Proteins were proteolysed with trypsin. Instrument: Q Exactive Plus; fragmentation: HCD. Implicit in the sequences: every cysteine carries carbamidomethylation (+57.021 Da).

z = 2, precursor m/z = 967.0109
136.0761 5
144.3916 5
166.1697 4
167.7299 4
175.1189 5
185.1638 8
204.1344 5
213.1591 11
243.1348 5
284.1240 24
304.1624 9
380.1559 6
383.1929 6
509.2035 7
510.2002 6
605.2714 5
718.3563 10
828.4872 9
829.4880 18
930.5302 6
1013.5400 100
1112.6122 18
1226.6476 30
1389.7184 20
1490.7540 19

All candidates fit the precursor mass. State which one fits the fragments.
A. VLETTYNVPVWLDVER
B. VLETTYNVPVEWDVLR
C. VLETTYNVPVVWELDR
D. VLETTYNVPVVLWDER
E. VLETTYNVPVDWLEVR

D - VLETTYNVPVVLWDER. The number of matched b and y ions is 8 for A, 7 for B, 8 for C, 10 for D and 7 for E.

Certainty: near certain
Peak identities: 136.0761 is immonium Y | 175.1189 is y1+ | 185.1638 is a2+ | 213.1591 is b2+ | 243.1348 is int(LE) | 304.1624 is y2+ | 605.2714 is y4+ | 718.3563 is y5+ | 1013.5400 is y8+ | 1112.6122 is y9+ | 1226.6476 is y10+ | 1389.7184 is y11+ | 1490.7540 is y12+